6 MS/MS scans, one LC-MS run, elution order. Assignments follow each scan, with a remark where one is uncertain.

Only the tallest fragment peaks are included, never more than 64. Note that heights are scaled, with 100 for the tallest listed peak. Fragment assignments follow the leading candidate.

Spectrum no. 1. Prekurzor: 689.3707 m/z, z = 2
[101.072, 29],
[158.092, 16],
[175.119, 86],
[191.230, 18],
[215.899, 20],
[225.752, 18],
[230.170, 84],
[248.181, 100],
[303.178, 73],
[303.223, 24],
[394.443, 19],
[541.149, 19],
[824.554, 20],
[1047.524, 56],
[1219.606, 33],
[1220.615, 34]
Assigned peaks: -
Candidate: unassigned

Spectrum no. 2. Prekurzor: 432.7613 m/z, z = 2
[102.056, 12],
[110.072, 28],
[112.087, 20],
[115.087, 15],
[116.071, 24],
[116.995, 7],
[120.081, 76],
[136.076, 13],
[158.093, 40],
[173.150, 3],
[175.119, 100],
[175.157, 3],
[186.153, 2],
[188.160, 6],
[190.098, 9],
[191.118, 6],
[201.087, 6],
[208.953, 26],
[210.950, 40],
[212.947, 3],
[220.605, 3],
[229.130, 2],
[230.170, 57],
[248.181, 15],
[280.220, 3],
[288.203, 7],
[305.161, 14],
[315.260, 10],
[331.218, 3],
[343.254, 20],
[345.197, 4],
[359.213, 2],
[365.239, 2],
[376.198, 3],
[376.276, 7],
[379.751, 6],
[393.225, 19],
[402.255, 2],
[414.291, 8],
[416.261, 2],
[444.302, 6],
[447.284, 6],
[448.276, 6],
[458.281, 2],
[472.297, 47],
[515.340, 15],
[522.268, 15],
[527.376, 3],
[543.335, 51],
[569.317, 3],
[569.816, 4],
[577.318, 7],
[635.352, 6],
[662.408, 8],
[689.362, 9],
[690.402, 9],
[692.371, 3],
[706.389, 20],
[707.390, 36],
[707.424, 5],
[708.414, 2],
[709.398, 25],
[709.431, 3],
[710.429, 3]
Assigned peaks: -
Candidate: no peptide assigned

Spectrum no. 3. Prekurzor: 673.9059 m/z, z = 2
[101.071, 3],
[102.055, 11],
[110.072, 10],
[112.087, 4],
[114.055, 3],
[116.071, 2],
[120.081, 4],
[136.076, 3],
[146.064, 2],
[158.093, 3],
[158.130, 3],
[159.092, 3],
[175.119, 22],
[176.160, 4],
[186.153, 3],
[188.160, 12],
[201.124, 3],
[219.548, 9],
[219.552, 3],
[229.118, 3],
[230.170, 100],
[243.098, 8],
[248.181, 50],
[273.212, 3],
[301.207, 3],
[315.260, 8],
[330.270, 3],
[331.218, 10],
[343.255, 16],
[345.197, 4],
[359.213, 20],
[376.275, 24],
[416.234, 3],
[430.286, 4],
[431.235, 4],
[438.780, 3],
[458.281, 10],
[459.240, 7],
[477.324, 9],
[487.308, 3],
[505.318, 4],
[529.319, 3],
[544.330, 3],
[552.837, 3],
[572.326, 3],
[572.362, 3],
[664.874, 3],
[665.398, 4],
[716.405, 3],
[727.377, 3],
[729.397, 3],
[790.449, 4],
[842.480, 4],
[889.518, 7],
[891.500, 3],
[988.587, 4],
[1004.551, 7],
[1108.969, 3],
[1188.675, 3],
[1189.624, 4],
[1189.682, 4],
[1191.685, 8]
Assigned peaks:
376.275  y1
505.318  y2
790.449  y5
889.518  y6
988.587  y7
359.213  b1
458.281  b2
729.397  b5
842.480  b6
487.308  y2-H2O
331.218  a1
430.286  a2
102.055  imm E
230.170  tag ion
Candidate: (+229.16)-EVVDGLEK(+229.16) (confidence 0.85); else none of these (confidence 0.15)
Matched intensity: 43%
Bonds covered: 6 of 7

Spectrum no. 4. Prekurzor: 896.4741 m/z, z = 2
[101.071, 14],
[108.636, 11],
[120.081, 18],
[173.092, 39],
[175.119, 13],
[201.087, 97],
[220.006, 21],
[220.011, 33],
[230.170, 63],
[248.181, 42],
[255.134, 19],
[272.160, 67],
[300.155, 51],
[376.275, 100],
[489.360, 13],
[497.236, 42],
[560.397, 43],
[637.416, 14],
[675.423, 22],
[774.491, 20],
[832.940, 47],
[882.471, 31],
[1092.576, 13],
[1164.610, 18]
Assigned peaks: -
Candidate: not identified

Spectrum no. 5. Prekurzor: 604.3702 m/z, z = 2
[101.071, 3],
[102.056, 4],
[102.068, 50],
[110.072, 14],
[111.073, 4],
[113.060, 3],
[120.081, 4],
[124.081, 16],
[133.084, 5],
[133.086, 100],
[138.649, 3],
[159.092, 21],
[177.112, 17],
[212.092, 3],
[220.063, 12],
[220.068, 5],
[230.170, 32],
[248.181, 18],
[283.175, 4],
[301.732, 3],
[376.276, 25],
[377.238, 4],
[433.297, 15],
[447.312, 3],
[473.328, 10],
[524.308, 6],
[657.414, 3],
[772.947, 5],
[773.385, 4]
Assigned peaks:
376.276  y1
433.297  y2
377.238  b1
120.081  imm F
230.170  tag ion
Candidate: (+229.16)-FGRNAGK(+229.16) (confidence 0.35); else none of these (confidence 0.65)

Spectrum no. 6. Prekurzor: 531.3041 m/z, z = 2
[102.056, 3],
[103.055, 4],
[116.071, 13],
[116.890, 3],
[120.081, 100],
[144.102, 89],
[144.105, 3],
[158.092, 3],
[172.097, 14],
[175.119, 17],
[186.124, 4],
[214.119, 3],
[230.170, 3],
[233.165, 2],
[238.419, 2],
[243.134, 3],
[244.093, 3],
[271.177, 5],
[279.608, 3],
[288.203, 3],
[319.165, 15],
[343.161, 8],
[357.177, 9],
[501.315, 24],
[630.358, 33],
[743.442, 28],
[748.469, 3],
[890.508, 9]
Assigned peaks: -
Candidate: unidentified

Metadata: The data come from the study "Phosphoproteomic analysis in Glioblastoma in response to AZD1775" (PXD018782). The sample analysed here came from Homo sapiens. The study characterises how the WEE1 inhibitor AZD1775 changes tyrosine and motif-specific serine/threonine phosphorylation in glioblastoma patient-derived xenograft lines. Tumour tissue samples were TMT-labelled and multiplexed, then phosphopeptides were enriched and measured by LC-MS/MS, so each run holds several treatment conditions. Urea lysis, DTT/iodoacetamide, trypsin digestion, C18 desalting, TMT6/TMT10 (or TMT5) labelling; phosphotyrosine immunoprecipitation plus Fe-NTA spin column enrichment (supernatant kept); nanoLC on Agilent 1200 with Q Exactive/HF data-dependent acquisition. Proteolysis was carried out with trypsin. Tandem mass spectra were obtained by HCD.